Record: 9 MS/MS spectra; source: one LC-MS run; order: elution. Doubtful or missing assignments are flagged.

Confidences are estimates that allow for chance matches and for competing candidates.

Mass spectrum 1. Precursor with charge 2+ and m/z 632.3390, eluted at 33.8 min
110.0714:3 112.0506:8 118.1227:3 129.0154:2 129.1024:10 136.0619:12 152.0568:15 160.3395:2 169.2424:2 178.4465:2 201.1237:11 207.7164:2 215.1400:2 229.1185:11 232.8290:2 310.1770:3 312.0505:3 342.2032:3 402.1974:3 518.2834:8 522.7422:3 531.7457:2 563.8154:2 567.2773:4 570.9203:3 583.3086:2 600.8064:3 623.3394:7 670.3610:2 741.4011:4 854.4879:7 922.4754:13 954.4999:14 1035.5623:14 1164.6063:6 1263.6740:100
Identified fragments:
* 201.1237 = a2
* 229.1185 = b2
* 310.1770 = y2
* 342.2032 = b3
* 518.2834 = y9++
* 567.2773 = y5
* 623.3394 = prec-H2O++
* 922.4754 = y8
* 954.4999 = b9
* 1035.5623 = y9
* 1164.6063 = y10
* 1263.6740 = prec
Proposed sequence: VEIAQREGAKY
Match confidence: 0.99
Elemental formula: C55H90N16O18
Error: +1.2 ppm
Backbone bonds with an ion: 5 of 10
Source protein: Argininosuccinate synthase (ASS1, P00966)
Protein positions: 103-113

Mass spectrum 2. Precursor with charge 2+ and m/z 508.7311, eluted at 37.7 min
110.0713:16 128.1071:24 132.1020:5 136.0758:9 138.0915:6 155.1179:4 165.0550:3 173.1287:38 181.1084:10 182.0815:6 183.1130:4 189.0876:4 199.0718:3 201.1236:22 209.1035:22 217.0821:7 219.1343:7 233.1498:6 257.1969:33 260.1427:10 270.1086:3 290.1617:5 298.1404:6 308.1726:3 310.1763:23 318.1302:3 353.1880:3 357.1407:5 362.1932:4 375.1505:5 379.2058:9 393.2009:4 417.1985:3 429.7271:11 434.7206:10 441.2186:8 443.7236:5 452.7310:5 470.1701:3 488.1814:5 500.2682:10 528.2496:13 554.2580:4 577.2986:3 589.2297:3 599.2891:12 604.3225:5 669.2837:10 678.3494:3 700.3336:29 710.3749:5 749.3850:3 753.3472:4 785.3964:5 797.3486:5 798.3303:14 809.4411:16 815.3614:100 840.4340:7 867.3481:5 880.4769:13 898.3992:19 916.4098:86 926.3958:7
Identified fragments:
* 110.0713 = H immonium
* 132.1020 = y1
* 201.1236 = y2-H2O
* 219.1343 = y2
* 554.2580 = b5
* 669.2837 = b6
* 798.3303 = b7
* 867.3481 = b8-H2O
Proposed sequence: HSTEVDESL
Match confidence: 0.85
Close rivals: SEDSHLESL (prob. 0.05)
Another sequence also explains some of the peaks.
Elemental formula: C41H65N11O19
Error: +1.8 ppm
Backbone bonds with an ion: 4 of 8
Source protein: Microtubule-associated protein 1S (MAP1S, Q66K74)
Protein positions: 690-698
Likely also present: VTDTASMKY, 2+, precursor 508.24. Ions: y1 182.0815, y2 310.1763, b4 417.1985, y3 441.2186, y4 528.2496, y5 599.2891, y6 700.3336, y7 815.3614, y8 916.4098

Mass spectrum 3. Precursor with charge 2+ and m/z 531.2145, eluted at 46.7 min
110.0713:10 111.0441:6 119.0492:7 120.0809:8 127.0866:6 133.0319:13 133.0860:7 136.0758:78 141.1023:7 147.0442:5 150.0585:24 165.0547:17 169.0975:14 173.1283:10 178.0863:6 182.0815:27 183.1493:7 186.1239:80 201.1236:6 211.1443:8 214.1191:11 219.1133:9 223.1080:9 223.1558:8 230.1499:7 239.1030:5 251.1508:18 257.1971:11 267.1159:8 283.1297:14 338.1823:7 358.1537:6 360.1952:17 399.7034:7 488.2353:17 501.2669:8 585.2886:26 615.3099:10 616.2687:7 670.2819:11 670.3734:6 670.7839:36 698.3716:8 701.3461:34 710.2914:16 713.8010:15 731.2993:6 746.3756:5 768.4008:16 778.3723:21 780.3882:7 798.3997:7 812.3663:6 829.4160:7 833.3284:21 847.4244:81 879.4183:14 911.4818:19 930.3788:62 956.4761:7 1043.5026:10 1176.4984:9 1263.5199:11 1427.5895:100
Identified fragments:
* 110.0713 = H immonium
* 150.0585 = y1
* 358.1537 = y3
* 833.3284 = y7
* 930.3788 = y8
Proposed sequence: MPSQMEHAM
Match confidence: 0.90
Elemental formula: C42H68N12O14S3
Error: +0.4 ppm
Backbone bonds with an ion: 4 of 8
Source protein: Protein S100-A10 (S100A10, P60903)
Protein positions: 1-9
Likely also present: NVTKEEPLM, 2+, precursor 530.77. Ions: b2 214.1191, y3 360.1952, b6 701.3461, y6 746.3756, b7 798.3997, y7 847.4244, b8 911.4818

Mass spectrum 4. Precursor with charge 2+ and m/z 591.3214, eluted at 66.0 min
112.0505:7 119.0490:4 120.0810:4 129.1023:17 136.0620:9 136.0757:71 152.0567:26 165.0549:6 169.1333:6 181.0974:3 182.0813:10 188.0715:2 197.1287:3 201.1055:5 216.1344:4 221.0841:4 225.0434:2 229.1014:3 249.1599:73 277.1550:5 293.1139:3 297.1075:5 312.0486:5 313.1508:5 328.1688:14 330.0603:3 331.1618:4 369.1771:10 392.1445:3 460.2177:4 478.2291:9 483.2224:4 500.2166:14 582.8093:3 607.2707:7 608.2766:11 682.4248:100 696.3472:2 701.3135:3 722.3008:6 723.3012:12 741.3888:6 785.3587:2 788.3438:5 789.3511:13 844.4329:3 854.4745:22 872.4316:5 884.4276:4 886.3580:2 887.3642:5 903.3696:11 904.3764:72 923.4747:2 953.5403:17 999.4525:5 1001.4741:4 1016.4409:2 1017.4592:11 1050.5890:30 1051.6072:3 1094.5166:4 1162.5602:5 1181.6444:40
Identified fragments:
* 201.1055 = a2
* 229.1014 = b2
* 328.1688 = b3
* 369.1771 = int. PVGD
* 500.2166 = b5
* 582.8093 = prec-NH3++
* 682.4248 = y6
* 854.4745 = y8
* 953.5403 = y9
* 1050.5890 = y10
Proposed sequence: MPVGDPPRTVL
Match confidence: 0.90
Elemental formula: C52H88N14O15S
Error: +0.7 ppm
Backbone bonds with an ion: 4 of 10
Source protein: Epithelial splicing regulatory protein 2 (ESRP2, Q9H6T0)
Protein positions: 708-718

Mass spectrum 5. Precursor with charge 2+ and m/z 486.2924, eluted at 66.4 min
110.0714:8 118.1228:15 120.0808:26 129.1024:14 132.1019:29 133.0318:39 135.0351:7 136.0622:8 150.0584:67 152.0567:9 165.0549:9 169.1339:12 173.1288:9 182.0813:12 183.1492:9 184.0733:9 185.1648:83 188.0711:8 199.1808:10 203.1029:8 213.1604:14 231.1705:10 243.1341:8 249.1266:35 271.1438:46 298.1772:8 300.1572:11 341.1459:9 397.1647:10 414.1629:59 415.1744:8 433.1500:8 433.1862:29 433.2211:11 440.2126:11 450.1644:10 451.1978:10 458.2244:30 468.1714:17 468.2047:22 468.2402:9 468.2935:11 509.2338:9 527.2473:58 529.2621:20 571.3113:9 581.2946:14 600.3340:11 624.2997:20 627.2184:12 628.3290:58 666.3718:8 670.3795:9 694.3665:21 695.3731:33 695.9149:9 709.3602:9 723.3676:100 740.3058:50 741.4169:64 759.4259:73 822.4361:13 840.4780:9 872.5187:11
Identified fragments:
* 132.1019 = y1
* 185.1648 = a2
* 213.1604 = b2
* 231.1705 = y2
* 458.2244 = int. DDKV
* 571.3113 = b5
* 670.3795 = b6
* 741.4169 = b7
* 759.4259 = y7
* 840.4780 = b8
* 872.5187 = y8
Proposed sequence: VIDDKVAVL
Match confidence: 0.98
Elemental formula: C44H78N10O14
Error: +0.4 ppm
Backbone bonds with an ion: 6 of 8
Source protein: SH3 and multiple ankyrin repeat domains protein 3 (SHANK3, Q9BYB0)
Protein positions: 641-649

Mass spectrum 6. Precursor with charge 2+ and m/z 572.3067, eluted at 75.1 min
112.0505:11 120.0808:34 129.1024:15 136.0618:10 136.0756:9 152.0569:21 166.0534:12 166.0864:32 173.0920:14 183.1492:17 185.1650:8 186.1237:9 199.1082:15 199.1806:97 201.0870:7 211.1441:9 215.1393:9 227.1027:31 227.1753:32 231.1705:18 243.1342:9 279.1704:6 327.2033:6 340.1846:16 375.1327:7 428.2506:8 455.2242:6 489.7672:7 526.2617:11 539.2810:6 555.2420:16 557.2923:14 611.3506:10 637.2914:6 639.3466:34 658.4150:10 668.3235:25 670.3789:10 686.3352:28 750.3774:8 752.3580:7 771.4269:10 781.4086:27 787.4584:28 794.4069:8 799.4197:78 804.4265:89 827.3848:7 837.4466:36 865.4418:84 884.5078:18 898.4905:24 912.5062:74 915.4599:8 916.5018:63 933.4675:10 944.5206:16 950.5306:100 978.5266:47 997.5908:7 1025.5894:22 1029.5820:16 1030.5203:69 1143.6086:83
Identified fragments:
* 120.0808 = F immonium
* 166.0864 = y1
* 183.1492 = a2
* 211.1441 = b2
* 279.1704 = y2
* 340.1846 = b3
* 428.2506 = int. KDAI
* 455.2242 = int. PNKD
* 489.7672 = b9++
* 526.2617 = int. PNKDA
* 639.3466 = int. PNKDAI
* 794.4069 = b7
* 804.4265 = y7
* 837.4466 = a8
* 865.4418 = b8
* 915.4599 = y8-H2O
* 933.4675 = y8
* 950.5306 = a9
* 978.5266 = b9
* 1030.5203 = y9
* 1143.6086 = prec
Proposed sequence: LPEPNKDAIF
Match confidence: 0.99
Elemental formula: C53H82N12O16
Error: +1.5 ppm
Backbone bonds with an ion: 6 of 9
Source protein: Dihydropyrimidine dehydrogenase [NADP(+)] (DPYD, Q12882)
Protein positions: 285-294

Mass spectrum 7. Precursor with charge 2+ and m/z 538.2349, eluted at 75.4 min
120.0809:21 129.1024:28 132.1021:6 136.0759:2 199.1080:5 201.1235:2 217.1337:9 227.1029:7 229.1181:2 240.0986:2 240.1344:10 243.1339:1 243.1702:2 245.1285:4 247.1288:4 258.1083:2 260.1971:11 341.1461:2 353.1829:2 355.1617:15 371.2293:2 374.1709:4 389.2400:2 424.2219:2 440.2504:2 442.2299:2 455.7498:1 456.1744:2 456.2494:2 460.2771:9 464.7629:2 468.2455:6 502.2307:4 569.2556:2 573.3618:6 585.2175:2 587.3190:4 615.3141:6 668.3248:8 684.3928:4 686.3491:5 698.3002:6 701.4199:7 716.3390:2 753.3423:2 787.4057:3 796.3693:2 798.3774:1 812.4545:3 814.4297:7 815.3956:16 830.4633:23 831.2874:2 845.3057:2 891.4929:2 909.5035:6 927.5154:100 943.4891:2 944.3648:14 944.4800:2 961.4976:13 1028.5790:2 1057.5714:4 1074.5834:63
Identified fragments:
* 132.1021 = y1
* 229.1181 = y2-H2O
* 247.1288 = y2
* 569.2556 = b5
* 698.3002 = b6
* 944.3648 = b8
Proposed sequence: LPDQDEMDL
Match confidence: 0.80
Close rivals: PSPGETEMDL (prob. 0.10)
Another sequence also explains some of the peaks.
Likely also present: FPEQIAEKL, 2+, precursor 537.80. Ions: b2 245.1285, y2 260.1971, b3 374.1709, y3 389.2400, y4 460.2771, b4 502.2307, y5 573.3618, b5 615.3141, b6 686.3491, y6 701.4199, b7 815.3956, y7 830.4633, y8 927.5154, b8 943.4891

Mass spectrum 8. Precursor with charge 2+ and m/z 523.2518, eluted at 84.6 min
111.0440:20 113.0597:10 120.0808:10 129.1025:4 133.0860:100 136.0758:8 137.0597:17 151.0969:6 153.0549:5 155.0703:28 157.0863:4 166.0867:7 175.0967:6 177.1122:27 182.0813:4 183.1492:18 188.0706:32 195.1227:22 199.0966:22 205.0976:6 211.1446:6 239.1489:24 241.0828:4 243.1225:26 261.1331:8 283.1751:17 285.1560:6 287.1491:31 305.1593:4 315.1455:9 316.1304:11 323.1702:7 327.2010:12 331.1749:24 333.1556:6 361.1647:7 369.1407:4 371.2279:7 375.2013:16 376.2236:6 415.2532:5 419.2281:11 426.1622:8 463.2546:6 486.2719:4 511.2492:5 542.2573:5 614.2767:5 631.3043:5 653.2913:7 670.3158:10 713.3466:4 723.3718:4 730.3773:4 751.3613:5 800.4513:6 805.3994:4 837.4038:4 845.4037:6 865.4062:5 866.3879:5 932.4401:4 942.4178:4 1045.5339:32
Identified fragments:
* 205.0976 = y1
* 241.0828 = b2-H2O
* 315.1455 = y2-H2O
* 316.1304 = y2-NH3
* 333.1556 = y2
* 369.1407 = b3-H2O
* 426.1622 = b4-H2O
* 614.2767 = b6
* 713.3466 = b7
Proposed sequence: EEQGIGVQW
Match confidence: 0.90
Elemental formula: C46H68N12O16
Error: +1.4 ppm
Backbone bonds with an ion: 3 of 8
Source protein: Phospholipid-transporting ATPase ABCA1 (ABCA1, O95477)
Protein positions: 798-806

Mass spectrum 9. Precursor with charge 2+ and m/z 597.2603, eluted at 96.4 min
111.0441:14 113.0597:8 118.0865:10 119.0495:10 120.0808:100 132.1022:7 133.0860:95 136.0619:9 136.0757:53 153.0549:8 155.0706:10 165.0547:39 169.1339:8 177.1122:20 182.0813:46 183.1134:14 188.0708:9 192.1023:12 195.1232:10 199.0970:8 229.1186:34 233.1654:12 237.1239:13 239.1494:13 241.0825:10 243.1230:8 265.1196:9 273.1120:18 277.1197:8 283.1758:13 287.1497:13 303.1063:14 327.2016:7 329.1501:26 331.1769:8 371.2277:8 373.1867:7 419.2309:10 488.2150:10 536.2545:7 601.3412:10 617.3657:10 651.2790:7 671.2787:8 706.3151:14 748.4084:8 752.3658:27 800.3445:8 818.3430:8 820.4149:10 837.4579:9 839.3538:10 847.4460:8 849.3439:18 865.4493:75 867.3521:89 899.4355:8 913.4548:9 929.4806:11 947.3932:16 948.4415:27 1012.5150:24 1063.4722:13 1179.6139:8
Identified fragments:
* 118.0865 = y1
* 120.0808 = F immonium
* 229.1186 = y2-H2O
* 671.2787 = b6
* 800.3445 = b7-H2O
* 818.3430 = b7
* 947.3932 = b8
Proposed sequence: NPDWGTFEEV
Match confidence: 0.90
Elemental formula: C54H72N12O19
Error: +2.0 ppm
Backbone bonds with an ion: 4 of 9
Source protein: Fibrinogen alpha chain (FGA, P02671)
Protein positions: 407-416

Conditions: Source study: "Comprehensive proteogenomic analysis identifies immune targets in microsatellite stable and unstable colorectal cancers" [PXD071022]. This one is from Homo sapiens. Was there a digestion step? No, the peptides were measured without protease treatment. These spectra were measured on Orbitrap Ascend.